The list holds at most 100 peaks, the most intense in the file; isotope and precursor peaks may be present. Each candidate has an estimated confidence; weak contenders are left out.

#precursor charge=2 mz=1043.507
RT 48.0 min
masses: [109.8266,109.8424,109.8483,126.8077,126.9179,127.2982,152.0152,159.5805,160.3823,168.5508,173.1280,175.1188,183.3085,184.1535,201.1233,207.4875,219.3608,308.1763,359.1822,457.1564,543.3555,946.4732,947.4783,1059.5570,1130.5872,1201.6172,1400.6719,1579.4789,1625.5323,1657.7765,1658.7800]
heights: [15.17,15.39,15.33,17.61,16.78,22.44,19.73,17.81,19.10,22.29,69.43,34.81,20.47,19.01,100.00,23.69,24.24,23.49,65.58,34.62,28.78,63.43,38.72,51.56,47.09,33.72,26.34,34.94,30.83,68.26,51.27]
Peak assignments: y(1)+ (175.1188); y(8)+ (946.4732); y(9)+ (1059.5570); y(10)+ (1130.5872); y(15)+ (1657.7765); b(2)+ (201.1233); y(2)-H2O+ (359.1822); a(2)+ (173.1280); internal DPED (457.1564); y(8)+ 13C (947.4783); y(15)+ 13C (1658.7800)
Best match: TVLDPEDDAAIVNLGEGW[Oxidation]R
Conf.: 35%

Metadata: Sample origin: Prevotella intermedia ATCC 25611 = DSM 20706. Sample conditions: strain: ATCC 25611; medium: brain-heart infusion and tryptic soy broth with hemin, vitamin K and cysteine; time: 24 h growth. The protein sample was treated with trypsin for digestion. Data acquired on Orbitrap Fusion Lumos.